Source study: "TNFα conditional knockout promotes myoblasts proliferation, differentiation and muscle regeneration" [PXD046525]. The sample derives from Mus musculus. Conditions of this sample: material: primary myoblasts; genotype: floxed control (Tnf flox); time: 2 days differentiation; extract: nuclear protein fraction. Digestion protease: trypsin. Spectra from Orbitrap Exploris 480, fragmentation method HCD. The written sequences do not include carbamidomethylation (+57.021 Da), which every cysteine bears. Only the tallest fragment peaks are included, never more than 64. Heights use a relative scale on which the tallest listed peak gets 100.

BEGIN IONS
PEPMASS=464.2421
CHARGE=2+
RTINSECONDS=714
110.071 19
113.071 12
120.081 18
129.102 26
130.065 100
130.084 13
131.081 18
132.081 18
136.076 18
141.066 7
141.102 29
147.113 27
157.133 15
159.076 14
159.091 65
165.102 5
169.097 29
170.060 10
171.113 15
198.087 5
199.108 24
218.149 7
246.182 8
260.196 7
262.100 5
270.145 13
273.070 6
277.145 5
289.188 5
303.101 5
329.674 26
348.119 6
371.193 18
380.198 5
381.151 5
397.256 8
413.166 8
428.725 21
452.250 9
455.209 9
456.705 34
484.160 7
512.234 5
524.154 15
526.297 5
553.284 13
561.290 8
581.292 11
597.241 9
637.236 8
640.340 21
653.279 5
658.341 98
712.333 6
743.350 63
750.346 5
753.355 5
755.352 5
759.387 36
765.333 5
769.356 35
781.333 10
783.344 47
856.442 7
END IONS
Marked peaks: y1 +K 147.113, y2 +V 246.182, y5 +ADE 561.290, y6 +P 658.341, y6^2 329.674, y7 +T 759.387, y7^2 380.198, y8 +P 856.442, y8^2 428.725, b2 +AP 169.097, b3 +T 270.145, y1-H2O 129.102, y1-NH3 130.084, y7-H2O^2 371.193, a2 141.102, PADE internal 413.166, PADEV internal 512.234
Sequence: APTPADEVK [0.99]
Modifications: none; Theoretical neutral mass: 926.4709 Da; Precursor error: -1.4 ppm; Explained intensity: 34%; Bond coverage: 6 of 8; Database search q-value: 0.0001; Source protein: Retinoic acid early-inducible protein 1-delta (Raet1d, Q9JI58); Location: 43-51; Taxon: Mus musculus; Order taken from the database: A5-E7